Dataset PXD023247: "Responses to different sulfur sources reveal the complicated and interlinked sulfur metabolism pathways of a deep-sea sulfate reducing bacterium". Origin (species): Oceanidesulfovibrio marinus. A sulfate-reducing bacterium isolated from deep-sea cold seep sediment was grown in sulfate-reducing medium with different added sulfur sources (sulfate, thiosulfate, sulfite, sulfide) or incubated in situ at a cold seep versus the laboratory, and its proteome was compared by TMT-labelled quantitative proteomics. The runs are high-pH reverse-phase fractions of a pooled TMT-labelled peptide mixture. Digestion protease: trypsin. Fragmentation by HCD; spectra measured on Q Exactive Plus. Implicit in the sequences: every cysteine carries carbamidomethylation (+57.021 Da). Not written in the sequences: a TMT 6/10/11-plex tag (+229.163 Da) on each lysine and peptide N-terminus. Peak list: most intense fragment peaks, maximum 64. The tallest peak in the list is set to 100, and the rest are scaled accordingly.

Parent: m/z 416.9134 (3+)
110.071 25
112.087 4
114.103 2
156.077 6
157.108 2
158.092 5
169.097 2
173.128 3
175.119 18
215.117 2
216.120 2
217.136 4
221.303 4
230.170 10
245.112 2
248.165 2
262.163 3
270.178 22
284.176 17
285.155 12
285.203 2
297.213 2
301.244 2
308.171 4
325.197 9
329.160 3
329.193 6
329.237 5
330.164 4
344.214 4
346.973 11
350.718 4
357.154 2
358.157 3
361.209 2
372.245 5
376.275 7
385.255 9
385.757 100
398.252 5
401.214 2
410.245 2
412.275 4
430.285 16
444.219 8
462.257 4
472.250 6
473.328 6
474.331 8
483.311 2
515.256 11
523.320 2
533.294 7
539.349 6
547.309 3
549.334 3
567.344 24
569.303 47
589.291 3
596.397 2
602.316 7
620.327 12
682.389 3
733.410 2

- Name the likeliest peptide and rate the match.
  VTHLPARPE
Posterior probability: 99%

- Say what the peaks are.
  245.112,y2
401.214,y3
472.250,y4
569.303,y5
285.155,y5^2
682.389,y6
329.237,b1
430.285,b2
567.344,b3
284.176,b3^2
412.275,b2-H2O
549.334,b3-H2O
301.244,a1
539.349,a3
325.197,int PAR
110.071,immonium H
112.087,immonium R-NH3
230.170,cleaved tag

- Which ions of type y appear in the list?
  y2, y3, y4, y5 and y6.